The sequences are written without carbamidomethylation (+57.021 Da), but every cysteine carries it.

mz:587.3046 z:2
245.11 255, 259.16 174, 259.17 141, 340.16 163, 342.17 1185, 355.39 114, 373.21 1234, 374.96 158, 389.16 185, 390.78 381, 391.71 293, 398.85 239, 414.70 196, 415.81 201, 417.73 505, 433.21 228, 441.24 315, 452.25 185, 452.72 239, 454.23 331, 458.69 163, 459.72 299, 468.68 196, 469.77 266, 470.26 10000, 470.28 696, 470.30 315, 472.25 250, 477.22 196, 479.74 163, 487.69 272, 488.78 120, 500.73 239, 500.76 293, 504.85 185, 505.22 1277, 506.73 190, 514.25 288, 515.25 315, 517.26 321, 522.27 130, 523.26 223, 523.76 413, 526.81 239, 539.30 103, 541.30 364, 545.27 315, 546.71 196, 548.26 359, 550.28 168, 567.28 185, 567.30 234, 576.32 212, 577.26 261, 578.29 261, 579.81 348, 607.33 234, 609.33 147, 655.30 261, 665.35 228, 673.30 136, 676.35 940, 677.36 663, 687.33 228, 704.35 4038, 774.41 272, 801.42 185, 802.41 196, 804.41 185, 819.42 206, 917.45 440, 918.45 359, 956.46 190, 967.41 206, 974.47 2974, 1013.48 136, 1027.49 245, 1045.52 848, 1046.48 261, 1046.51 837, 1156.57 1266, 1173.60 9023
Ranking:
1) KAGFYHPPEK, confident, 99%
Modifications: none
Molecular formula: C56H80N14O14
Precursor mass error: -2.7 ppm
Explained intensity: 62%
Backbone bonds with an ion: 7 of 9
Protein: LasT-family rRNA methylase (CCNA_02605, A0A0H3CB27)
Position in protein: 202-211
Observed mass: 1172.595 Da
Peptide ends: one end was not made by the enzyme
Order taken from the database: F4-Y5, P8-E9
Fragment assignments:
470.26,y4
1173.60,precursor
704.35,b6
974.47,y8
505.22,int. GFYH
373.21,y3
1045.52,y9
917.45,y7
514.25,b9++
1027.49,b9
567.30,b5
607.33,y5
687.33,b6-NH3
523.26,y9++
956.46,y8-H2O
452.25,y4-H2O
539.30,a5

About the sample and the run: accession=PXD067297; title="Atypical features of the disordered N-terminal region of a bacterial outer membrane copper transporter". Sample organism: Caulobacter vibrioides NA1000. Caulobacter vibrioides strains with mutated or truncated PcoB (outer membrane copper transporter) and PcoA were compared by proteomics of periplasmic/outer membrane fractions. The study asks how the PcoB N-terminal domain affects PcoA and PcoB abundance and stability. Experimental condition: strain: NA1000; medium: PYE. Protease: trypsin. The peptides were measured on timsTOF Pro.